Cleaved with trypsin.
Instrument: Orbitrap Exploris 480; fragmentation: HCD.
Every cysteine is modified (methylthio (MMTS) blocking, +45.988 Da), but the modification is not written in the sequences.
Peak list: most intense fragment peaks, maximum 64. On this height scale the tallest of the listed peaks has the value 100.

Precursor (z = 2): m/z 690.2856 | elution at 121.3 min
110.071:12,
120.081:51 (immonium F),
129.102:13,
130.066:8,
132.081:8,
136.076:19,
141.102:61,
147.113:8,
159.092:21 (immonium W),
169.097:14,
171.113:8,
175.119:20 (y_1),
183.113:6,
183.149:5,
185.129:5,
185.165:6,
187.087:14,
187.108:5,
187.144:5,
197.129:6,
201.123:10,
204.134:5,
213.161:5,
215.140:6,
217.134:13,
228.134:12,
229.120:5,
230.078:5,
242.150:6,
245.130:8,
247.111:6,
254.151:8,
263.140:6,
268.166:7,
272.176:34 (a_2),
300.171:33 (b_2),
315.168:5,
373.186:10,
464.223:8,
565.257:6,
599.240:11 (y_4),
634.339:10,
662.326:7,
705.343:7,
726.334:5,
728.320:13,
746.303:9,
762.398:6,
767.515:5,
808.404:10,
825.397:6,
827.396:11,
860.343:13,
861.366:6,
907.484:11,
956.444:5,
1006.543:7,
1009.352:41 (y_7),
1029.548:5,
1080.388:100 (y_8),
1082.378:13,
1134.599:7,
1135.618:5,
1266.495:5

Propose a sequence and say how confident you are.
{"LWACNFCFQR": "99%"}